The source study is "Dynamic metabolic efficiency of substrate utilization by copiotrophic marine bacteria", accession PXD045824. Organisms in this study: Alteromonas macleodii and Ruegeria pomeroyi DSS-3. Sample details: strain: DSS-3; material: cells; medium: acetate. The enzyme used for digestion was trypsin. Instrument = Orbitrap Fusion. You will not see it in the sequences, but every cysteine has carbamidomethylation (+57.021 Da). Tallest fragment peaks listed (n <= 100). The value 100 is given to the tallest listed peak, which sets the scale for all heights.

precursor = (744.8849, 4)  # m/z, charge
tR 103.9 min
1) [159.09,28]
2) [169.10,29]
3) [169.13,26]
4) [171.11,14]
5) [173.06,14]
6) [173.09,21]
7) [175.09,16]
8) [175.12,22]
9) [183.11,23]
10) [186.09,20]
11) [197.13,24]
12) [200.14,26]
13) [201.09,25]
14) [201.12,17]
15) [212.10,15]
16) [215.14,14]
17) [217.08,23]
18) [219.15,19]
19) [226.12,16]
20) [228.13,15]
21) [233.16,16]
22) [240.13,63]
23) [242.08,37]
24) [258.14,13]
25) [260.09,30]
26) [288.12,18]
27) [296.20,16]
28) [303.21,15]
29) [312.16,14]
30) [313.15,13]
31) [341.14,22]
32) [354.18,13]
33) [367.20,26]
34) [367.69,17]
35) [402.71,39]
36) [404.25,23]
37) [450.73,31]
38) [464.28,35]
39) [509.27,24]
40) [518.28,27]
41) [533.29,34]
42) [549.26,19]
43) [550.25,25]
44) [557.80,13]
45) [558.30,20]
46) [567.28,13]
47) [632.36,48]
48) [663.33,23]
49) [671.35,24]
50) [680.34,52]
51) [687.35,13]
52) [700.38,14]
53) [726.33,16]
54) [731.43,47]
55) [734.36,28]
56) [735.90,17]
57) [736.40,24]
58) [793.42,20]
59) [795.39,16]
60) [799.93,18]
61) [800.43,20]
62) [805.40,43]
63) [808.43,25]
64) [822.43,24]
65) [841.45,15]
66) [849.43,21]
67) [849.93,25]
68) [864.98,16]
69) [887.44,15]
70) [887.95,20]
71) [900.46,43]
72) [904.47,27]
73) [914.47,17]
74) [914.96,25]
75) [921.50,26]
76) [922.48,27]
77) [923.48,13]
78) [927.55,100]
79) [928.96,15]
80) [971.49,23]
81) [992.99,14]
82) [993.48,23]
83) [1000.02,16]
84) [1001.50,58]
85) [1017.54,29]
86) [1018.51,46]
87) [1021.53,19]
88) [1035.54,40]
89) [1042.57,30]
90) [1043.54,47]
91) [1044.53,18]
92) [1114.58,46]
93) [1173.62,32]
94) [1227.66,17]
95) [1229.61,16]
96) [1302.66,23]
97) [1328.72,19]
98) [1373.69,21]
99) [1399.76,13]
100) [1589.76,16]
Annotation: PA internal at 169.10, PV-CO internal at 169.13, VA internal at 171.11, EA-CO internal at 173.09, LS-H2O internal at 183.11, PV internal at 197.13, a2 at 200.14, EA internal at 201.09, LS internal at 201.12, NP internal at 212.10, SE internal at 217.08, b2 at 228.13, PAA internal at 240.13, y2-H2O at 258.14, SEA internal at 288.12, PVV internal at 296.20, DPV internal at 312.16, NPAA internal at 354.18, b7-H2O^2 at 367.20, b8-H2O^2 at 402.71, y3 at 404.25, y8^2 at 464.28, b10-H2O^2 at 509.27, b10^2 at 518.28, y4 at 533.29, b5-H2O at 549.26, b5-NH3 at 550.25, b11-H2O^2 at 557.80, b5 at 567.28, y5 at 632.36, b6-NH3 at 663.33, y12^2 at 687.35, y6 at 731.43, b7-NH3 at 734.36, y14^2 at 795.39, b8-NH3 at 805.40, b8 at 822.43, y16^2 at 887.44, y16^2 isotope at 887.95, b9-NH3 at 904.47, b9 at 921.50, y8 at 927.55, y18^2 at 971.49, b10-NH3 at 1018.51, b10 at 1035.54, y9 at 1042.57, b11-H2O at 1114.58, y10 at 1173.62, y11 at 1302.66, y12 at 1373.69, y14 at 1589.76
Top candidate: QVAMHIAAVNPAALSEAEMDPVVVEKEK (0.99)
Chemical formula: C129H214N34O42S2
Theoretical neutral mass: 2975.5096 Da
Precursor mass error: +0.3 ppm
Backbone bonds with an ion: 16 of 27
Order not fixed by the main ion series: Q1-V2, A3-H5, I6-A8, P11-A12, A13-L14, S15-E16, P21-V22, K26-K28